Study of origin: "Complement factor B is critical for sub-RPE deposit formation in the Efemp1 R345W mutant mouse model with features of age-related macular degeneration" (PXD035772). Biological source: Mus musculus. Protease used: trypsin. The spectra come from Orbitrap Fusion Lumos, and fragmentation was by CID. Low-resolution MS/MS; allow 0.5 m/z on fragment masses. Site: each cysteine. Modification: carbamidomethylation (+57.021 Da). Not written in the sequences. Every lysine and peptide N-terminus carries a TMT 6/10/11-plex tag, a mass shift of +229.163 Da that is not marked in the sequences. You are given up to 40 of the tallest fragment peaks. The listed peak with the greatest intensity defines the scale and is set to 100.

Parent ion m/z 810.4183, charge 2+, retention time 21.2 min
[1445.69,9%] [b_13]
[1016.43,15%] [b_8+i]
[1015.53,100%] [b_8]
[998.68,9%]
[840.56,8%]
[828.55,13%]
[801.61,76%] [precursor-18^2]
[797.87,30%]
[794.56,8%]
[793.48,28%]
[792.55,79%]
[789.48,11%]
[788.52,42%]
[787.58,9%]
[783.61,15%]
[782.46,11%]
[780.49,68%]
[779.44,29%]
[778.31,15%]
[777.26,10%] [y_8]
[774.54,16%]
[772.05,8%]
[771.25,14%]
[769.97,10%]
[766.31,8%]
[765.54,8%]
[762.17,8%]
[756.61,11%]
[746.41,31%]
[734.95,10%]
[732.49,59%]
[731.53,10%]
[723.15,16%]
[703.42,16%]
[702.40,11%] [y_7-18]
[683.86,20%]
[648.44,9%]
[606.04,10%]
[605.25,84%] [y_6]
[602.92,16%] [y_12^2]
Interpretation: GETGLRGDTGNTGR, probability 0.90
Modifications: only the fixed ones | Calculated monoisotopic mass: 1618.8226 Da | Precursor mass error: -0.3 ppm | Share of listed intensity explained: 34% | Cleavages seen: 4 of 13 | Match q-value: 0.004 | Species: Mus musculus | Neutral mass: 1618.822 Da | Order not fixed by the main ion series: G1-E2, T3-R6, G7-D8, T9-G13